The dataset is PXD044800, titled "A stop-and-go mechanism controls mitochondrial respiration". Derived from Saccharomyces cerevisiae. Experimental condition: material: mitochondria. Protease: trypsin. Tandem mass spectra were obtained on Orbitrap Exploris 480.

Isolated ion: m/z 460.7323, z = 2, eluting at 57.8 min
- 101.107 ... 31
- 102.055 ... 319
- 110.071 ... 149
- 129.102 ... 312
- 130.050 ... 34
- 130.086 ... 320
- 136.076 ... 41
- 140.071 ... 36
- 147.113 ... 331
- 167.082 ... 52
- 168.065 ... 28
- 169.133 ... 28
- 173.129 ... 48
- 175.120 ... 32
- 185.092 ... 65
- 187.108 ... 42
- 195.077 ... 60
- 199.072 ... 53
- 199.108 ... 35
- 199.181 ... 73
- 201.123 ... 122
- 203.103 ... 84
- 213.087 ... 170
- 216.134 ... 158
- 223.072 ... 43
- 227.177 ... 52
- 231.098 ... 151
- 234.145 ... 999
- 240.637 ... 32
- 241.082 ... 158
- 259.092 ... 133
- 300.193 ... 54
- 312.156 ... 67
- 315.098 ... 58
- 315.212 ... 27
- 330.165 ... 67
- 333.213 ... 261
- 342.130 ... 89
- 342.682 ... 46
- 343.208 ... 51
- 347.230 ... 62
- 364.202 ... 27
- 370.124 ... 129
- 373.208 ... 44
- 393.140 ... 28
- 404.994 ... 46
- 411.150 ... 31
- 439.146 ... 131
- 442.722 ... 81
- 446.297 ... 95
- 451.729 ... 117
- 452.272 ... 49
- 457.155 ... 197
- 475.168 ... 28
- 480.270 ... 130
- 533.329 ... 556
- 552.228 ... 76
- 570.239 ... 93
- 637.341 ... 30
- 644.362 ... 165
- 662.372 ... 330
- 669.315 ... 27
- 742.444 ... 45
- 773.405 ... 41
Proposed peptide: [Formyl]-ETESLVSK
Match confidence: 0.80
Also possible: ET[Formyl]ESLVSK - 0.10
Positional isomers that this scan does not fully resolve.
Protein's organism: Saccharomyces cerevisiae
Neutral mass: 919.450 Da
Fragment ions for the leading candidate: 147.113 y1, 234.145 y2, 333.213 y3, 446.297 y4, 533.329 y5, 662.372 y6, 259.092 b2, 475.168 b4, 129.102 y1-H2O, 130.086 y1-NH3, 216.134 y2-H2O, 644.362 y6-H2O, 373.208 y7-H2O++, 241.082 b2-H2O, 370.124 b3-H2O, 457.155 b4-H2O, 570.239 b5-H2O, 669.315 b6-H2O, 130.050 a1, 231.098 a2, 451.729 precursor-H2O++, 173.129 int(SL-CO), 187.108 int(VS), 201.123 int(SL), 300.193 int(SLV), 312.156 int(ESL-H2O), 330.165 int(ESL), 101.107 imm(K), 102.055 imm(E)